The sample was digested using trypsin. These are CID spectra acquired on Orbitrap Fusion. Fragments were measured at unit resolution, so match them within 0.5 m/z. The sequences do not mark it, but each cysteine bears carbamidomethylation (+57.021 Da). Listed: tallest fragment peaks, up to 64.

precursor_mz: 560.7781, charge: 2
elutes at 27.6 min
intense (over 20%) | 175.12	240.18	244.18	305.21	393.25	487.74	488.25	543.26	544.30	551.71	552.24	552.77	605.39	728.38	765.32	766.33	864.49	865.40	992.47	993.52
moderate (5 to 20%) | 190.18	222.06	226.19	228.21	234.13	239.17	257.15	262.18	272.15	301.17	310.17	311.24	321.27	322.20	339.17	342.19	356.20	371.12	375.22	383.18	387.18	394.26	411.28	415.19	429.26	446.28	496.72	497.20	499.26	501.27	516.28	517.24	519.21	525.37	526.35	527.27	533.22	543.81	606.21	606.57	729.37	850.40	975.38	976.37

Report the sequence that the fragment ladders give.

With a charge of 2+, the precursor at m/z 560.7781 amounts to 1119.542 Da as a neutral molecule.

y series, read from the C-terminus, starting from water plus a proton (19.018):
y1 175.12: +156.10 = R
y2 322.20: +147.08 = F
y3 393.25: +71.05 = A
y5 605.39: +212.14 = a mass that would fit D + P, or L/I + V
y6 765.32: +159.93 = C(+57.02)
y7 864.49: +99.17 = V
y8 992.47: +127.98 = K/Q
Subtract the last y ion from the whole peptide (MH+): 128.08 = K/Q

The b-ion series, read from the N-terminus, with a start of 1.007 (one proton):
b2 257.15: +256.14 = maybe K/Q + K/Q
b3 356.20: +99.05 = V
b4 516.28: +160.08 = C(+57.02)
b6 728.38: +212.10 = a mass that would fit D + P, or L/I + V
From the final b ion to the whole peptide (MH+ minus water): 374.16 = an unassigned stretch

Sequence with mass gaps: (K/Q)(K/Q)VC(212.10 Da)AFR.

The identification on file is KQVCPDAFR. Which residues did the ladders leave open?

Gap 212.10 -> PD (212.080)
The peptide's calculated mass is 1119.550 Da.

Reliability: 0.99
Fragment ions: 175.12 [y1], 322.20 [y2], 393.25 [y3], 605.39 [y5], 765.32 [y6], 383.18 [y6++], 864.49 [y7], 992.47 [y8], 496.72 [y8++], 257.15 [b2], 356.20 [b3], 516.28 [b4], 728.38 [b6], 305.21 [y2-NH3], 375.22 [y3-H2O], 239.17 [b2-H2O], 240.18 [b2-NH3], 339.17 [b3-NH3], 499.26 [b4-NH3], 552.24 [prec-H2O++], 552.77 [prec-NH3++], 394.26 [y3 M+1], 606.21 [y5 M+1], 729.37 [b6 M+1], 766.33 [y6 M+1], 865.40 [y7 M+1], 993.52 [y8 M+1]